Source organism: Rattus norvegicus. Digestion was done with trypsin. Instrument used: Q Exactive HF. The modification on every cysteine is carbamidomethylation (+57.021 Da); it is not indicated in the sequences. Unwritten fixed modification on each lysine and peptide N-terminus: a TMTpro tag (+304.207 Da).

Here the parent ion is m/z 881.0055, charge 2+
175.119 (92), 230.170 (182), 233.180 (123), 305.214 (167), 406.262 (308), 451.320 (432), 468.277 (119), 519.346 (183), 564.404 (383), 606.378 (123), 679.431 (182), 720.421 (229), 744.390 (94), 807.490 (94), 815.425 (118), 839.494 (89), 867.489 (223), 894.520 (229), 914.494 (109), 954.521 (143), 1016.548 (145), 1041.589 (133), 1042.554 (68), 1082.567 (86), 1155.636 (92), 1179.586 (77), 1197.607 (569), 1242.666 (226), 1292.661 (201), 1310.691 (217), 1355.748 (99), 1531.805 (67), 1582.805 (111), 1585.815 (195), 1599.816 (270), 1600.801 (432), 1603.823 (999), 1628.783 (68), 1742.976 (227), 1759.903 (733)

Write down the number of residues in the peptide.
Residues: 10.

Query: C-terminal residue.
It is lysine (K).

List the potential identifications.
- TISNFSQDIK (prob. 0.99)

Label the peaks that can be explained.
451.320 -> y1, 564.404 -> y2, 679.431 -> y3, 807.490 -> y4, 894.520 -> y5, 1041.589 -> y6, 1155.636 -> y7, 1242.666 -> y8, 1355.748 -> y9, 406.262 -> b1, 519.346 -> b2, 606.378 -> b3, 720.421 -> b4, 867.489 -> b5, 954.521 -> b6, 1197.607 -> b8, 1310.691 -> b9, 1179.586 -> b8-H2O, 839.494 -> a5, 305.214 -> tag ion